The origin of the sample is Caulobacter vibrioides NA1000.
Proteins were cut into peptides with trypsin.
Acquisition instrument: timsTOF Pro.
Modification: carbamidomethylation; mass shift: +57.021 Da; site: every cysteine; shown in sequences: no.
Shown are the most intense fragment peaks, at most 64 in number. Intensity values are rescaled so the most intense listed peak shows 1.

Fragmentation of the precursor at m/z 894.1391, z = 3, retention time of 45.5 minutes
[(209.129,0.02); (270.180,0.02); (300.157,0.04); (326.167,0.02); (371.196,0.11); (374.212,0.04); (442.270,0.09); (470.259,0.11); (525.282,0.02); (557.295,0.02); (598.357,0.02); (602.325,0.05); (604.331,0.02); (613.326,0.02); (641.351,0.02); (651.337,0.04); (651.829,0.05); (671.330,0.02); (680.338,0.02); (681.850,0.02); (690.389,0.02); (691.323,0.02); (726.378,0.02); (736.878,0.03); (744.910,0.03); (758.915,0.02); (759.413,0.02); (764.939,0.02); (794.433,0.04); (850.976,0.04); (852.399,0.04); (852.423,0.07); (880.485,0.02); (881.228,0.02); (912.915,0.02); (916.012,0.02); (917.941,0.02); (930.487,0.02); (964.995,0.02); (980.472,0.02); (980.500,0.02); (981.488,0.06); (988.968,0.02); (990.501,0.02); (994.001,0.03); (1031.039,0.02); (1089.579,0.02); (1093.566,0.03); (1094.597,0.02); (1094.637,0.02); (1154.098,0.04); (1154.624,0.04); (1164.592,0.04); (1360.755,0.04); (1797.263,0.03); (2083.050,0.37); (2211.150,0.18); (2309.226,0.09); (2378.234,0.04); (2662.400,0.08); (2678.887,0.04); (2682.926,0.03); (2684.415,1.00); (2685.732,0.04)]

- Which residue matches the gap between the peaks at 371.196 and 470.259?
  Between the peaks lies a gap of 99.063, matching valine (V), for which the residue mass is 99.068.

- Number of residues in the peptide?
  Its length is 26 residues.

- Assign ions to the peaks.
  b3 = 300.16; b4 = 371.20; y3 = 374.21; b5 = 470.26; b6 = 598.36; y5 = 602.33; y11++ = 651.34; y12-NH3++ = 671.33; b15++ = 690.39; b16++ = 758.92; b16++ isotope = 759.41; b17++ = 794.43; b18++ = 850.98; y7 = 852.42; y18++ = 965.00; y8 = 980.47; b21-H2O++ = 1031.04; b22++ = 1089.58; y9 = 1093.57; b12 = 1094.64; b23++ = 1154.10; y10 = 1164.59; y20 = 2083.05; y21 = 2211.15; b24 = 2378.23

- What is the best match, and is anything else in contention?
  GLEAVKPGATLGDIGHAIQSYVEAQR
How sure: confident, 99%

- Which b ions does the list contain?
  b3, b4, b5, b6, b12, b15, b16, b17, b18, b22, b23 and b24.